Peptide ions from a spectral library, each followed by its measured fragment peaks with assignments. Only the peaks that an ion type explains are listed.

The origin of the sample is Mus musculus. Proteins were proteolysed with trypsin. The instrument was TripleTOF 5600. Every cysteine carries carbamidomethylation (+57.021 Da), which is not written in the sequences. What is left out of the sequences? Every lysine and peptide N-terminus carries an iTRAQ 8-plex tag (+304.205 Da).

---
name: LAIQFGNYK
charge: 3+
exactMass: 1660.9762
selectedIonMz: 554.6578
mzs: [136.076,242.150,305.208,319.137,390.297,418.293,451.315,461.339,489.329,574.420,602.413,614.377,711.388,728.419,768.412,785.438,849.546,877.544,915.488,932.503,934.560]
intensities: [1825,250,1296,270,978,6269,3183,862,9999,871,3325,1118,314,685,554,1001,146,183,173,500,161]
ion: ["Imm-Y","internal IQ","intact tag","internal FGN","a1","b1","y1","a2","b2","a3","b3","y2","y3-17","y3","y4-17","y4","a5","b5","y5-17","y5","b6"]
Reliability: 0.99

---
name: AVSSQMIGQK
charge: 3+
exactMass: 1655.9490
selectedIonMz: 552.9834
mzs: [104.053,216.096,281.677,305.211,348.251,375.242,376.246,447.316,451.313,475.314,534.353,544.331,562.342,619.359,631.368,636.395,649.380,749.445,749.479,759.417,777.433,890.466,908.479]
intensities: [870,556,453,1695,556,947,9999,1306,3535,4118,390,2401,3174,551,2110,6709,1434,1522,1428,2790,5753,540,2812]
ion: ["Imm-M","internal SQ","y2-17^2","intact tag","a1","y4^2","b1","a2","y1","b2","a3","b3-18","b3","y3-17","b4-18","y3","b4","a5","y4","b5-18","b5","b6-18","b6"]
Reliability: 0.99